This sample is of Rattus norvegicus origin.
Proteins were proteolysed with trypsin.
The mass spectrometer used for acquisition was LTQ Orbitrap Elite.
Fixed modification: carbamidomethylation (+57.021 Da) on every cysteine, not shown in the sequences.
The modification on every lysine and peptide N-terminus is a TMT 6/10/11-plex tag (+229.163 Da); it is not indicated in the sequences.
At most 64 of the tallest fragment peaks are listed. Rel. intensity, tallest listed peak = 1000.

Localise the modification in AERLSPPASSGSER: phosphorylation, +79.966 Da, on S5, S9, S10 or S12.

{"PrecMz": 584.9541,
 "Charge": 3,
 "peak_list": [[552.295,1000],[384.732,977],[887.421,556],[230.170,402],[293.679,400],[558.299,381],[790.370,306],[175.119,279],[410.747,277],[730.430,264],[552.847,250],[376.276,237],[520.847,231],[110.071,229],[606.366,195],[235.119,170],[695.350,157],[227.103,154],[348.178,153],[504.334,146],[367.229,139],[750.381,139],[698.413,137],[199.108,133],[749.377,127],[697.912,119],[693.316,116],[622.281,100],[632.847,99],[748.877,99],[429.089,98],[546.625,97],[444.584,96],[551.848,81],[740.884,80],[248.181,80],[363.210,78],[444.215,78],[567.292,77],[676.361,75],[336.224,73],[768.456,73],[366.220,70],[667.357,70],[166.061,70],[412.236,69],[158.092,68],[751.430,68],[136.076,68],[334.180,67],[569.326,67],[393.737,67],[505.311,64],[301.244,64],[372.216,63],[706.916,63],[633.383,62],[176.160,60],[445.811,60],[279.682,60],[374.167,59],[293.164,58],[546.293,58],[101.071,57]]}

The assignment to S5 agrees with y7 at 693.316, y8 at 790.370 and y9 at 887.421, while the assignment to S9 does not. Localization to S5 is in line with y7 at 693.316, y8 at 790.370 and y9 at 887.421; localization to S10 is not. S5, not S12, is consistent with y7 at 693.316, y8 at 790.370 and y9 at 887.421. S5 is the modified position, so the peptide reads AERLS(+79.97)PPASSGSER.

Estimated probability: 0.99
Marked peaks: 552.295 (p-H3PO4(3+)), 384.732 (b5-H3PO4(2+)), 887.421 (y9), 230.170 (cleaved tag), 293.679 (b3(2+)), 790.370 (y8), 175.119 (y1), 693.316 (y7), 622.281 (y6), 632.847 (b11-H3PO4(2+)), 740.884 (b13-H3PO4(2+)), 444.215 (y9(2+)), 676.361 (b12-H3PO4(2+)), 768.456 (b5-H3PO4), 412.236 (b2-H2O), 158.092 (y1-NH3), 569.326 (b3-NH3), 374.167 (y3-NH3)